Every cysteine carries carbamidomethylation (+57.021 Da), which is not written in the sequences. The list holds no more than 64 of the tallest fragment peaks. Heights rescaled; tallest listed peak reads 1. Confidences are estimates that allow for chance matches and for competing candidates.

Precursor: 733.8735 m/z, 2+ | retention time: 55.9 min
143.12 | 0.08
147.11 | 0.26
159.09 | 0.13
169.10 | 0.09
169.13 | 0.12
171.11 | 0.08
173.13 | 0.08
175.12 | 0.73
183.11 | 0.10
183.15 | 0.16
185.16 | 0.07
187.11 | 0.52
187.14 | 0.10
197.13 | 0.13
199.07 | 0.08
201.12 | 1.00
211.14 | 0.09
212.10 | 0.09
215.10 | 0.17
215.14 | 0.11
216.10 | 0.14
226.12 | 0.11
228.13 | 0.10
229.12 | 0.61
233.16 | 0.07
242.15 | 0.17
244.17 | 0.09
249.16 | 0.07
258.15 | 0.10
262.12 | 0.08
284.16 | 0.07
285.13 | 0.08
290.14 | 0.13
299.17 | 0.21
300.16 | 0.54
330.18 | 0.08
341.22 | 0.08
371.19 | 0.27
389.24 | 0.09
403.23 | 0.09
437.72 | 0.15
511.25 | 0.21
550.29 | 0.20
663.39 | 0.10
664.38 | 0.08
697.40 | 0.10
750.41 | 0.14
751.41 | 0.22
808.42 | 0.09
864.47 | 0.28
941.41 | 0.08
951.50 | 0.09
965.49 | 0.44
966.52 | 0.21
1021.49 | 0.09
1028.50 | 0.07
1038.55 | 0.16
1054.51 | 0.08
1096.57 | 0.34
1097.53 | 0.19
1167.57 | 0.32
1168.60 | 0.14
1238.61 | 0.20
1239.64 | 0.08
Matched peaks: 175.12 [y1 +R] | 290.14 [y2 +D] | 403.23 [y3 +I] | 550.29 [y4 +F] | 663.39 [y5 +L] | 750.41 [y6 +S] | 864.47 [y7 +N] | 965.49 [y8 +T] | 1167.57 [y10 +AM] | 1238.61 [y11 +A] | 229.12 [b2 +DI] | 300.16 [b3 +A] | 371.19 [b4 +A] | 201.12 [a2] | 216.10 [internal TN]
Peptide call: DIAAMTNSLFIDR
Certainty: 99%
Next best: nothing close
Mods: none | Chemical formula: C63H103N17O21S | Calculated monoisotopic mass: 1465.7235 Da | Precursor error: +6.1 ppm | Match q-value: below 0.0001 | Source protein: Tektin-4 (TEKT4, Q8WW24) | Order taken from the database: D1-I2

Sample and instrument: Taxon: Homo sapiens. The sample: material: whole ejaculate; clinical group: healthy normozoospermic fertile. Enzyme: trypsin. The instrument was Q Exactive HF.